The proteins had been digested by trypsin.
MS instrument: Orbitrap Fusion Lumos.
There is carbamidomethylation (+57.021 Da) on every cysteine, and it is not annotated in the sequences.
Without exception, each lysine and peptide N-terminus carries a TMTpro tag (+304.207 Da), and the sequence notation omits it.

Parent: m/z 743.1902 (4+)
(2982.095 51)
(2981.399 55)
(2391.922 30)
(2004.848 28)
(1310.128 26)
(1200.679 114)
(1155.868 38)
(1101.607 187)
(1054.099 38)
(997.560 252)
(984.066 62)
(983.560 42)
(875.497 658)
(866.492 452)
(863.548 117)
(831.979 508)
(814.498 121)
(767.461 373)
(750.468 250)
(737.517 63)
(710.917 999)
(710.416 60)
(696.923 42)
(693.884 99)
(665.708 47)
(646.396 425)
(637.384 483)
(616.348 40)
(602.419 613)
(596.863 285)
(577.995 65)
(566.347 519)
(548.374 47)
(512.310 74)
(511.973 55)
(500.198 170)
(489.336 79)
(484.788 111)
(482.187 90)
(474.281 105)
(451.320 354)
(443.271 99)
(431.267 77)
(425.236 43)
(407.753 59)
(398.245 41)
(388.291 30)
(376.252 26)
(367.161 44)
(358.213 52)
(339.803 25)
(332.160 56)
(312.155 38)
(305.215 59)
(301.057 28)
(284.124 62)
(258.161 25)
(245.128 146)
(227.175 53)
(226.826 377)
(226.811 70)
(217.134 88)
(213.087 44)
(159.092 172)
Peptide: KPETGAVELESPFILLADK - almost certain
Elemental formula: C118[13C]21H228N24[15N]6O39 | Mass error: +0.3 ppm | Matched intensity: 63% | Observed mass: 2968.732 Da | Stretches of unproven order: P2-A6, P12-F13
Ions assigned: 217.134 is internal PF-CO, 227.175 is internal IL, 245.128 is internal PF, 305.215 is intact tag, 332.160 is internal SPF, 358.213 is internal PFI, 451.320 is y1+, 566.347 is y2+, 596.863 is b6++, 637.384 is y3+, 646.396 is b7++, 710.917 is b8++, 737.517 is b1+, 750.468 is y4+, 767.461 is b9++, 831.979 is b10++, 863.548 is y5+, 866.492 is b11-H2O++, 875.497 is b11++, 997.560 is b13++, 1054.099 is b14++